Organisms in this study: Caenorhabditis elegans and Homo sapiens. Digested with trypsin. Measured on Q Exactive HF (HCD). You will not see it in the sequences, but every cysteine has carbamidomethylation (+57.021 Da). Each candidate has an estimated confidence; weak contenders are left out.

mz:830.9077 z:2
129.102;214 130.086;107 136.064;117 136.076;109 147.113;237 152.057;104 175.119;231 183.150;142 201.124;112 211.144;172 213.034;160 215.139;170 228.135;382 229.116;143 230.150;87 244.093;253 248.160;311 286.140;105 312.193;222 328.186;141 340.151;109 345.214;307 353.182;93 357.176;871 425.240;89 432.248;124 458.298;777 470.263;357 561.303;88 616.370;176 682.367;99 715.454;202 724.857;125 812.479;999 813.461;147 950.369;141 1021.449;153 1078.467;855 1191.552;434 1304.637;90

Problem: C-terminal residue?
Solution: Lysine (K)

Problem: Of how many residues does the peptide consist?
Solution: The peptide has 14 residues.

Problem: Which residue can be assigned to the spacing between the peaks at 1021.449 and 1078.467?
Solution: gap=57.018; residue=glycine (G); residue mass=57.021

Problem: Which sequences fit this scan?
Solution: INELIGSEEDEERK (very high)

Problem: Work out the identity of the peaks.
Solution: 129.102 = y1-H2O, 130.086 = y1-NH3, 147.113 = y1, 228.135 = b2, 340.151 = b3-NH3, 357.176 = b3, 470.263 = b4, 561.303 = y4, 1021.449 = y8, 1078.467 = y9, 1191.552 = y10, 1304.637 = y11